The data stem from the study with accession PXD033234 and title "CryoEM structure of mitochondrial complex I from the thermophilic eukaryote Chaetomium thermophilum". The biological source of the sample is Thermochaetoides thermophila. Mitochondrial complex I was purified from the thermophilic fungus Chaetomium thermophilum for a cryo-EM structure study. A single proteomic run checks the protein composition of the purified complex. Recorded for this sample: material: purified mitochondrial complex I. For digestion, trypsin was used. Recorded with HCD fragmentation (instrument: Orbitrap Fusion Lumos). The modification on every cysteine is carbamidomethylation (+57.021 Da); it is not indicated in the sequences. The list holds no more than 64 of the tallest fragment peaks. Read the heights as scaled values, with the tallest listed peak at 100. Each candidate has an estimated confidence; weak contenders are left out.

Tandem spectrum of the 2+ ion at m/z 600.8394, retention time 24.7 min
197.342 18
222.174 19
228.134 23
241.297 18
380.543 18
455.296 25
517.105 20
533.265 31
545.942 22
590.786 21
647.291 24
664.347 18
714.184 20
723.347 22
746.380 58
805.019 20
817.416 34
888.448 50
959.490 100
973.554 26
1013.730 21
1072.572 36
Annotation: 533.265: y5 | 746.380: y8 | 817.416: y9 | 888.448: y10 | 959.490: y11 | 1072.572: y12 | 455.296: b5
Potential peptides:
1) KLAAAAAAASEAR: high, 99%
Share of listed intensity explained: 52%; Bonds covered: 6 of 12; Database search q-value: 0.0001; Source protein: NADH-ubiquinone oxidoreductase-like protein (CTHT_0009140, G0S086); Species: Chaetomium thermophilum; Measured neutral mass: 1199.664 Da